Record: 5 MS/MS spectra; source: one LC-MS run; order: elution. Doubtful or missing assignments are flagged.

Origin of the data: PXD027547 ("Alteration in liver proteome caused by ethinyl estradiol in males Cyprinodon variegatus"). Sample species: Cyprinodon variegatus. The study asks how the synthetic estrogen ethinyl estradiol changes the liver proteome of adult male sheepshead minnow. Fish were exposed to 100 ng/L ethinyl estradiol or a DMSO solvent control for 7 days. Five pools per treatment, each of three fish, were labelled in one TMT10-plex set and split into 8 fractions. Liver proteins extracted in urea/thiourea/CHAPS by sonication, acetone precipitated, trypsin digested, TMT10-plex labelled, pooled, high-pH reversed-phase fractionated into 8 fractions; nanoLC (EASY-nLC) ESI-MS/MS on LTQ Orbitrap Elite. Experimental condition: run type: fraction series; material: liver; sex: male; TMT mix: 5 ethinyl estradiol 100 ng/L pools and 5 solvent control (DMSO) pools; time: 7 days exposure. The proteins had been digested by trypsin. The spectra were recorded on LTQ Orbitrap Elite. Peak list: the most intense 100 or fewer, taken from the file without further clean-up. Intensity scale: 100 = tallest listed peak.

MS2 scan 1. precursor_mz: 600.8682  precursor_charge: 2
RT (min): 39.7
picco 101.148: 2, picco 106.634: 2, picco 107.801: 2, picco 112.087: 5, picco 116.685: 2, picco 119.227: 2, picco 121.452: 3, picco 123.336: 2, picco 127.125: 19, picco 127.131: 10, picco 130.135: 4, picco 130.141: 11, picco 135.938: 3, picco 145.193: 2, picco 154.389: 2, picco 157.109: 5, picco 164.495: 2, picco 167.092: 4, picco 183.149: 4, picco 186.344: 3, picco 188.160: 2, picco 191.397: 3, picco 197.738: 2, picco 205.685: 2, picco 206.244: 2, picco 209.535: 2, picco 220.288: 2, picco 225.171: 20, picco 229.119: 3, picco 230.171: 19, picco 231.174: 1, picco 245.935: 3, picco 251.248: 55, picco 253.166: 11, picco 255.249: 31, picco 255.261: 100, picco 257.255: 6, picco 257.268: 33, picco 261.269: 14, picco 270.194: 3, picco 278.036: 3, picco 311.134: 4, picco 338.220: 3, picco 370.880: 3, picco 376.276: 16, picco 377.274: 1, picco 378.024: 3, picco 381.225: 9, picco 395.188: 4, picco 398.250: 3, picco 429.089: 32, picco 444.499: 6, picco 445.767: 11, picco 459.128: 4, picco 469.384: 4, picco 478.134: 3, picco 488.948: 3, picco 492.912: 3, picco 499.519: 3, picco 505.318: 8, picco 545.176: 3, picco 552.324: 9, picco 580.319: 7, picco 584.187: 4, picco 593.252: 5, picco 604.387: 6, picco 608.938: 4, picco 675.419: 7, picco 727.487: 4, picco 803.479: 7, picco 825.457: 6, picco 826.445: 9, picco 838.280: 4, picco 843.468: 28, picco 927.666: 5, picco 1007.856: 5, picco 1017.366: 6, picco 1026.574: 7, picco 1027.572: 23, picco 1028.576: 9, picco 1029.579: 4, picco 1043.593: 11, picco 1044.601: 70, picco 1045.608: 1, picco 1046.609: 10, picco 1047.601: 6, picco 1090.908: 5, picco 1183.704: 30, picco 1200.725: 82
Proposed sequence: RIQQAVEK(+229.16) 0.85
Theoretical neutral mass: 1199.7189 Da
Precursor error: +2.4 ppm
Cleavages seen: 6 of 7
Fragment ions: y1 +K(+229.16) at 376.276, y2 +E at 505.318, y3 +V at 604.387, y4 +A at 675.419, y4(2+) at 338.220, y5 +Q at 803.479, b2 +RI at 270.194, b3 +Q at 398.250, b7 at 825.457, b2-NH3 at 253.166, b3-NH3 at 381.225, b5-NH3 at 580.319, prec at 1200.725, immonium R-NH3 at 112.087, tag ion at 230.171, reporter at 127.125, reporter at 127.131, reporter at 130.135, reporter at 130.141, tag ion+i at 231.174

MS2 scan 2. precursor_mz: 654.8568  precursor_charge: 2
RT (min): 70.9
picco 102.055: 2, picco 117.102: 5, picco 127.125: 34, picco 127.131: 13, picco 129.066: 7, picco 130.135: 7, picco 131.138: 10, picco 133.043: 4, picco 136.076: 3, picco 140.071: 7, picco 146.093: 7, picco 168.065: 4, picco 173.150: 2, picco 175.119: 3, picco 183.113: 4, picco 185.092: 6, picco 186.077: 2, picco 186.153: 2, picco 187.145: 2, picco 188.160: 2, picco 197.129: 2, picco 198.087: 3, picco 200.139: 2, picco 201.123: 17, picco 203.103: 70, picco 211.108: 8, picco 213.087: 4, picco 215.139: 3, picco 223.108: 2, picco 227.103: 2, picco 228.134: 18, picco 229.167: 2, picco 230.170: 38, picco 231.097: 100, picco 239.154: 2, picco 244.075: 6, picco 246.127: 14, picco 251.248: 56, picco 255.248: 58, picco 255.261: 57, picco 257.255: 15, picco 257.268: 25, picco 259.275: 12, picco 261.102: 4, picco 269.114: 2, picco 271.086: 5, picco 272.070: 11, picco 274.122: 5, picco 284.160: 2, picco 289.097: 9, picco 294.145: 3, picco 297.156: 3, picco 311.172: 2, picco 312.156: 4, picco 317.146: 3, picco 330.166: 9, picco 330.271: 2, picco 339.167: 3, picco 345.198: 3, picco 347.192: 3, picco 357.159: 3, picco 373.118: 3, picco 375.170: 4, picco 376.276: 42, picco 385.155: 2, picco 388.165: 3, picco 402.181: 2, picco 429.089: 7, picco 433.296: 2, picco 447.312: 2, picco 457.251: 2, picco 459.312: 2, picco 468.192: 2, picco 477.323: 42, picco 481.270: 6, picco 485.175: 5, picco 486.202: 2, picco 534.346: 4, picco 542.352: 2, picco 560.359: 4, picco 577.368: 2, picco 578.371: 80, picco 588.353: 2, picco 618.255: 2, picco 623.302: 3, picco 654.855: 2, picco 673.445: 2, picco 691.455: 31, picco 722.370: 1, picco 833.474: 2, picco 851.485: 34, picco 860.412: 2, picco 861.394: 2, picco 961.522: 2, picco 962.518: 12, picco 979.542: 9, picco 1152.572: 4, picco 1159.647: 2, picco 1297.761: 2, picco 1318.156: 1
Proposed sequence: TEVQC(+57.02)LTTK(+229.16) 0.99
Theoretical neutral mass: 1307.6958 Da
Precursor error: +2.5 ppm
Cleavages seen: 7 of 8
Fragment ions: y1 +K(+229.16) at 376.276, y2 +T at 477.323, y3 +T at 578.371, y4 +L at 691.455, y5 +C(+57.02) at 851.485, y6 +Q at 979.542, b2 +TE at 231.097, b3 +V at 330.166, b5 +QC(+57.02) at 618.255, y2-H2O at 459.312, y3-H2O at 560.359, y4-H2O at 673.445, y5-H2O at 833.474, y6-NH3 at 962.518, y6-H2O(2+) at 481.270, b2-H2O at 213.087, b3-H2O at 312.156, a2 at 203.103, prec(2+) at 654.855, int. LT-CO at 187.145, int. LT-H2O at 197.129, int. VQ-CO at 200.139, int. LT at 215.139, int. VQ at 228.134, int. C(+57.02)L-CO at 246.127, int. QC(+57.02)-CO at 261.102, int. C(+57.02)L at 274.122, int. QC(+57.02) at 289.097, int. C(+57.02)LT-H2O at 357.159, int. C(+57.02)LT at 375.170, int. VQC(+57.02) at 388.165, int. QC(+57.02)L at 402.181, immonium E at 102.055, immonium C(cam) at 133.043, tag ion at 230.170, reporter at 127.125, reporter at 127.131, reporter at 130.135, reporter at 131.138

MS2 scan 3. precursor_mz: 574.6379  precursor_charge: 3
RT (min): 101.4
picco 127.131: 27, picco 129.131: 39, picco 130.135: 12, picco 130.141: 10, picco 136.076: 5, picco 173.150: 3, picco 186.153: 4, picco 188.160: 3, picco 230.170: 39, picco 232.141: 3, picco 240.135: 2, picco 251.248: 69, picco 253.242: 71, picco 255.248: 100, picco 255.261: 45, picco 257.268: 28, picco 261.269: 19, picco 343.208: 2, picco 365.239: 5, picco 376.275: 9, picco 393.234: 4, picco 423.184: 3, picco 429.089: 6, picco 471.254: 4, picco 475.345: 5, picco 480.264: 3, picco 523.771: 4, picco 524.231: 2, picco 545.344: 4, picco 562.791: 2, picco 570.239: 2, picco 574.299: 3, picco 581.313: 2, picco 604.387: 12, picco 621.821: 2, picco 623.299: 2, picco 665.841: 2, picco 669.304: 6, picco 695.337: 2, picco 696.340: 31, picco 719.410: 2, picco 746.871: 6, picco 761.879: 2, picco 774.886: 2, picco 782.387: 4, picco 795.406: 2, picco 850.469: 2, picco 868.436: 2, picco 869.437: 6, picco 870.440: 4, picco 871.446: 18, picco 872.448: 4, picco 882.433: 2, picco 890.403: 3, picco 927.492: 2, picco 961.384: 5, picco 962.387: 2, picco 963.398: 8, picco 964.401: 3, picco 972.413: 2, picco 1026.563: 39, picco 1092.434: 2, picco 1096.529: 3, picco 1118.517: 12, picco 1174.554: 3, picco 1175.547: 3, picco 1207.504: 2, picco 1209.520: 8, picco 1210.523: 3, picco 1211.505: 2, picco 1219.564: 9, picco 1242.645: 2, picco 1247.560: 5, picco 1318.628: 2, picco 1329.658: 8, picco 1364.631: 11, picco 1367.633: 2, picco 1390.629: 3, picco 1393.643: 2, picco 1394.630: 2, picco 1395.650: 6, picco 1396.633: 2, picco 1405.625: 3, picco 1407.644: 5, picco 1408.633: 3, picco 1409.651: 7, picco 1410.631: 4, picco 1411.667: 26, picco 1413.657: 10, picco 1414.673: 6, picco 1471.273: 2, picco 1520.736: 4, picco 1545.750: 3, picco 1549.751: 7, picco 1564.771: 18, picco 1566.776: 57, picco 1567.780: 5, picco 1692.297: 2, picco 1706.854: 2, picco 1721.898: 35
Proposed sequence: (+229.16)-YSTDVSVDEVK(+229.16) + a sodium ion in place of a proton (+21.982 Da) (site open) 0.90
Fragment ions: y1 +K(+229.16) at 376.275, y2 +V at 475.345, y3 +E at 604.387, y6 +SVD(+21.98) at 927.492, y7 +V at 1026.563, y9 +TD at 1242.645, y9(2+) at 621.821, y10 +S at 1329.658, b1 +(+229.16)-Y at 393.234, b2 +S at 480.264, b3 +T at 581.313, b4 +D at 696.340, b5 +V at 795.406, b6 +S at 882.433, b8 +VD(+21.98) at 1118.517, b9 +E at 1247.560, y8-NH3(2+) at 562.791, a1 at 365.239, a9 at 1219.564, prec at 1721.898, immonium Y at 136.076, tag ion at 230.170, reporter at 127.131, reporter at 129.131, reporter at 130.135, reporter at 130.141

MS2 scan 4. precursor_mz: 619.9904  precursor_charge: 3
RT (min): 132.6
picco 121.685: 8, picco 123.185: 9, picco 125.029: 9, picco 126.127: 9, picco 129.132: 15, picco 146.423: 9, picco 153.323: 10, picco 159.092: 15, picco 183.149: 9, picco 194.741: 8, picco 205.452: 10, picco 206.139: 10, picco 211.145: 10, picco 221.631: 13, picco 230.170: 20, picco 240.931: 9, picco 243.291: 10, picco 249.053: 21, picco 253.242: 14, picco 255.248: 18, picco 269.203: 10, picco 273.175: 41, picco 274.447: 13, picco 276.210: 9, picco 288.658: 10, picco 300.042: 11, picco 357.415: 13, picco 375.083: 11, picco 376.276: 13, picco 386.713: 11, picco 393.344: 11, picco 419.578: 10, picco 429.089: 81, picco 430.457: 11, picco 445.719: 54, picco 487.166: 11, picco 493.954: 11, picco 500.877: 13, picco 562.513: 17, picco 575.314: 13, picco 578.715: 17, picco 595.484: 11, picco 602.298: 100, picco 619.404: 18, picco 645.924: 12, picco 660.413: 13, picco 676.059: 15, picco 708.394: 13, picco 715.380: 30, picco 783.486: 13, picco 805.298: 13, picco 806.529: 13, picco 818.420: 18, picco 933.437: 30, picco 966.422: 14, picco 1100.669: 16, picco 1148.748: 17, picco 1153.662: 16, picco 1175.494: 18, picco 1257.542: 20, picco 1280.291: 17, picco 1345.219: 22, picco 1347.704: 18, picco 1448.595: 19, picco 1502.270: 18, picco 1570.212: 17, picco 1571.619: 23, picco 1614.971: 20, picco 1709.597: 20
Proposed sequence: (+229.16)-QEDIPIN(+0.98)GWAIESR 0.25
Fragment ions: y5 at 575.314, y7 +GW at 818.420, y8 +N(+0.98) at 933.437, b3 +(+229.16)-QED at 602.298, b4 +I at 715.380, immonium W at 159.092, tag ion at 230.170, reporter at 126.127, reporter at 129.132

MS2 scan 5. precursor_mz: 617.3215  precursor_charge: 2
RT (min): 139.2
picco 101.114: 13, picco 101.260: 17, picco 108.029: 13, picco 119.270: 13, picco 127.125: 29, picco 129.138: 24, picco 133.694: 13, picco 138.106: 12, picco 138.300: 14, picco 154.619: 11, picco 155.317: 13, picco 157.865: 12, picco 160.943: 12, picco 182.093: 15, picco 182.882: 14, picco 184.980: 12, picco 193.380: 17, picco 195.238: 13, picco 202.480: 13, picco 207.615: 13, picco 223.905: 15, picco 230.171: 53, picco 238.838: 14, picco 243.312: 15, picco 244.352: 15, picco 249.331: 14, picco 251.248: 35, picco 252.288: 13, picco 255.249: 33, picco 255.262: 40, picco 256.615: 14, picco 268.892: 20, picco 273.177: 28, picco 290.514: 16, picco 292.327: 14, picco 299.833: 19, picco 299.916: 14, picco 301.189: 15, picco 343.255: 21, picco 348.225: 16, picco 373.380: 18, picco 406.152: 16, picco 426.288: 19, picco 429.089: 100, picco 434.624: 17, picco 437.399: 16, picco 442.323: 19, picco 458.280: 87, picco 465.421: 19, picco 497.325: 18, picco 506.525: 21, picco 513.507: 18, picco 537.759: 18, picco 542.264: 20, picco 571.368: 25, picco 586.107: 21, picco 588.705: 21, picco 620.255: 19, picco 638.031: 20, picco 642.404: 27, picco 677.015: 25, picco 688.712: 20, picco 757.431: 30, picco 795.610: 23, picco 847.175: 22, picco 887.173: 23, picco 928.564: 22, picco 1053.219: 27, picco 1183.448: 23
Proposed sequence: (+229.16)-IN(+0.98)IADC(+57.02)GQL 0.50
Fragment ions: b1 +(+229.16)-I at 343.255, b2 +N(+0.98) at 458.280, b3 +I at 571.368, b4 +A at 642.404, b5 +D at 757.431, tag ion at 230.171, reporter at 127.125, reporter at 129.138